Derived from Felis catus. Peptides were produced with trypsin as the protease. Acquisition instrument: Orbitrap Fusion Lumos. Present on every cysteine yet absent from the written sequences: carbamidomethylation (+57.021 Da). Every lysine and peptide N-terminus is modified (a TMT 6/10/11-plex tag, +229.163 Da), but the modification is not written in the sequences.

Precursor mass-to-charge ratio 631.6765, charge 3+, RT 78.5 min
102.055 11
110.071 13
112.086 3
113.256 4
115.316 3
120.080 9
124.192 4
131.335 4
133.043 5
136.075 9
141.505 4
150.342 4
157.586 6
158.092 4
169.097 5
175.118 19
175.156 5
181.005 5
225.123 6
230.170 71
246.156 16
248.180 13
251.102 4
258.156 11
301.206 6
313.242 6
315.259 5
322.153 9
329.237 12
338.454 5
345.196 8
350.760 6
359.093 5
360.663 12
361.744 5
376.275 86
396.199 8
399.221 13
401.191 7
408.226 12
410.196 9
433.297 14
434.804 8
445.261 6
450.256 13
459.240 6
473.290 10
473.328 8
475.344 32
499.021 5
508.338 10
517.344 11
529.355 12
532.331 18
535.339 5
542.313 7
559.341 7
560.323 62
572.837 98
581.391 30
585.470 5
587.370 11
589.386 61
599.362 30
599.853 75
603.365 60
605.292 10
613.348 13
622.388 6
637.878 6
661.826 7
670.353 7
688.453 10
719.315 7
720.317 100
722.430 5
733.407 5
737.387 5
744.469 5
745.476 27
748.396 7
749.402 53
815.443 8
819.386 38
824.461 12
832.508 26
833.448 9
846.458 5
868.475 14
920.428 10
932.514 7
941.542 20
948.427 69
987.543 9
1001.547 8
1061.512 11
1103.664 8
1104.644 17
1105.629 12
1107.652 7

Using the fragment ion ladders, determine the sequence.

Given a precursor m/z of 631.6765 and a charge of 3+, the neutral mass equals 1892.008 Da.

In the y series, reading runs from the C-terminus and begins at water plus a proton (19.018):
y1 376.275: +357.257 = K(+229.16)
y2 475.344: +99.069 = V
y3 589.386: +114.042 = N
y4 688.453: +99.067 = V
y5 745.476: +57.023 = G
y6 832.508: +87.032 = S
Final y -> MH+: 1060.51 = a gap (residues unknown)

For the b series, read from the N-terminus and start from a proton (1.007):
b1 301.206: +300.199 = A with the terminal +229.16
b3 445.261: +144.055 = a gap (could be G + S, in either order)
b4 605.292: +160.031 = C(+57.02)
b5 720.317: +115.025 = D
b6 819.386: +99.069 = V
b7 948.427: +129.041 = E
b8 1061.512: +113.085 = L/I

These singly charged ions give only part of the sequence: A[144.055 Da]CDVELSGVNVK. Mass does not tell L from I, so L stands for either.

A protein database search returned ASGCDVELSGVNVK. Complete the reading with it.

- SG: calculated 144.053, observed 144.055
The whole peptide comes to 1892.008 Da, against 1892.008 measured.

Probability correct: 99%
Peak assignments:
376.275 y1 +K
475.344 y2 +V
589.386 y3 +N
688.453 y4 +V
745.476 y5 +G
832.508 y6 +S
301.206 b1 +A
445.261 b3 +SG
605.292 b4 +C
720.317 b5 +D
819.386 b6 +V
948.427 b7 +E
1061.512 b8 +L
920.428 a7
102.055 imm E
133.043 imm C(cam)
230.170 cleaved tag